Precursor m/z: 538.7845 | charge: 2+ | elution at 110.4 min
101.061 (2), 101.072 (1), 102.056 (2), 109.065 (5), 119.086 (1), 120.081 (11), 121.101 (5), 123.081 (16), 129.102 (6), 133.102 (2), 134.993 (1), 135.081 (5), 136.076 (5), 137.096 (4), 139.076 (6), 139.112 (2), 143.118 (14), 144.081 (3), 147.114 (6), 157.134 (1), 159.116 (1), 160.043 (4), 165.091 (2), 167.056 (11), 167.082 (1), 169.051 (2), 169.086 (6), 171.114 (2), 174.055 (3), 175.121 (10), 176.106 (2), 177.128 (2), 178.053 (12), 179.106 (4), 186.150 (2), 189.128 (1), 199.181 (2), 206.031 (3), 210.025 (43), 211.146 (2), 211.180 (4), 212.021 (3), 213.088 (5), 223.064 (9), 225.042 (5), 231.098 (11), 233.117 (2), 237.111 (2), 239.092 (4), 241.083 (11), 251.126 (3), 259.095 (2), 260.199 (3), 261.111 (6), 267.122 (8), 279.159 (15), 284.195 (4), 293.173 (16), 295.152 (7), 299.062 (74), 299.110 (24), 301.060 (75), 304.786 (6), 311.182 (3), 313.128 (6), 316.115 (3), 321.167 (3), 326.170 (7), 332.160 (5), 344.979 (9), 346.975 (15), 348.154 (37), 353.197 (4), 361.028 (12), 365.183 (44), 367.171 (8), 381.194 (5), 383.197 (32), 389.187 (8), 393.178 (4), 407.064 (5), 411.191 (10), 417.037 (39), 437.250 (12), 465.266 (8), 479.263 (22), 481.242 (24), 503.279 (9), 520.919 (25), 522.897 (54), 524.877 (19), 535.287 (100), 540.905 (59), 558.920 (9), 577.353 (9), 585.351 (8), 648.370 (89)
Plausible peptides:
1) EEGILGLW(+31.99)K	90%
PTMs: dioxidation on W8
Calculated monoisotopic mass: 1075.5550 Da
Precursor mass error: -0.5 ppm
From protein: Uncharacterized protein (CHLRE_06g278750v5, A8J1X0)
Stretches of unproven order: G6-L7
Labelled peaks: y1 = 147.11, y2 = 365.18, y4 = 535.29, y5 = 648.37, b2 = 259.10, b3 = 316.12, y1-H2O = 129.10, y2-NH3 = 348.15, y8-H2O^2 = 465.27, b2-H2O = 241.08, b4-H2O = 411.19, a1 = 102.06, a2 = 231.10

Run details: This sample is of Chlamydomonas reinhardtii origin. Peptides were produced with trypsin as the protease. Spectra were acquired on Q Exactive HF.